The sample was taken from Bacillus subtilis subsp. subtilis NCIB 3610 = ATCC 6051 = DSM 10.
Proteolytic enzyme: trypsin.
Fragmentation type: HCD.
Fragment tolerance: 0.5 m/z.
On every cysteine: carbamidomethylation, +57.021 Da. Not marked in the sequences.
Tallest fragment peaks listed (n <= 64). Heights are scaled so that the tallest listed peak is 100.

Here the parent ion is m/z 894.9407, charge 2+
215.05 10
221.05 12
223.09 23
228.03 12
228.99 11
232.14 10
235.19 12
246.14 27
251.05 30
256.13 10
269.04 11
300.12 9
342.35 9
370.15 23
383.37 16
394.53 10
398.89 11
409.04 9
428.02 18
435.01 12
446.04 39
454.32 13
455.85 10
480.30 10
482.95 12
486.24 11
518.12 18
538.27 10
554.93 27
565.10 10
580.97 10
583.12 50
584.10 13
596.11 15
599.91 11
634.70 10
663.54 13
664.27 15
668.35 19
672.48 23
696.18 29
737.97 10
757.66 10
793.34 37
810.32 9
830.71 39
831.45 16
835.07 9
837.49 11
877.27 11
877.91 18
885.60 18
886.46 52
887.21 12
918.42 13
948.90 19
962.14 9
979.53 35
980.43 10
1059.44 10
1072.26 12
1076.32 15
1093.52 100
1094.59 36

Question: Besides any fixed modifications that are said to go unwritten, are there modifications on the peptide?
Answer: No, there is none to report.

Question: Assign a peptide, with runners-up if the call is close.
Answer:
1. KGEMHLNGEEALAYAR | 0.99

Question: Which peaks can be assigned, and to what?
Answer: 228.03: y2-H2O | 246.14: y2 | 409.04: y3 | 428.02: b4-H2O | 446.04: b4 | 480.30: y4 | 565.10: b5-H2O | 583.12: b5 | 584.10: b5 M+1 | 664.27: y6 | 668.35: a6 | 672.48: y12 2+ | 696.18: b6 | 737.97: y13 2+ | 793.34: y7 | 810.32: b7 | 830.71: y15 2+ | 979.53: y9 | 980.43: y9 M+1 | 1093.52: y10 | 1094.59: y10 M+1